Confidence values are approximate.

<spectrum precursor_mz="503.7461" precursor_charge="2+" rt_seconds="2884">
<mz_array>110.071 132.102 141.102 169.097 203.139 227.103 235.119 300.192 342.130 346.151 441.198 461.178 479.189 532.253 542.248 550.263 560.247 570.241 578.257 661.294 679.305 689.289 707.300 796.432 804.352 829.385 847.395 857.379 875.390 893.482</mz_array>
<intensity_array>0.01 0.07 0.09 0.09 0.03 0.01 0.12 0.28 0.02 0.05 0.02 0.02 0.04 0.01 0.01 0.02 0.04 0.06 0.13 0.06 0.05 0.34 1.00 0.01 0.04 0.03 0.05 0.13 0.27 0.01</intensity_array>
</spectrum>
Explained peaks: 132.102 = y1; 203.139 = y2; 300.192 = y3; 235.119 = b2; 479.189 = b4; 578.257 = b5; 707.300 = b6; 804.352 = b7; 875.390 = b8; 346.151 = b3-H2O; 461.178 = b4-H2O; 560.247 = b5-H2O; 689.289 = b6-H2O; 857.379 = b8-H2O; 550.263 = a5; 679.305 = a6; 847.395 = a8; 141.102 = int(PA-CO); 169.097 = int(PA); 227.103 = int(PE); 342.130 = int(PED); 441.198 = int(PEDV); 570.241 = int(PEDVE); 110.071 = immonium H
Best match: HPEDVEPAL
ID confidence: 99%
Error: +0.9 ppm | Matched intensity: 96% | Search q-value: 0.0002 | Protein match: Aldo-keto reductase family 1 member A1 (AKR1A1, P14550) | Precursor neutral mass: 1005.478 Da | Residues the ladder does not order: H1-P2, E3-D4

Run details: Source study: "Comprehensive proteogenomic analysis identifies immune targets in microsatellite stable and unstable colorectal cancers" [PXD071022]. Source species: Homo sapiens. Data were acquired on peptides that had not been treated with a protease. Acquired on Orbitrap Ascend.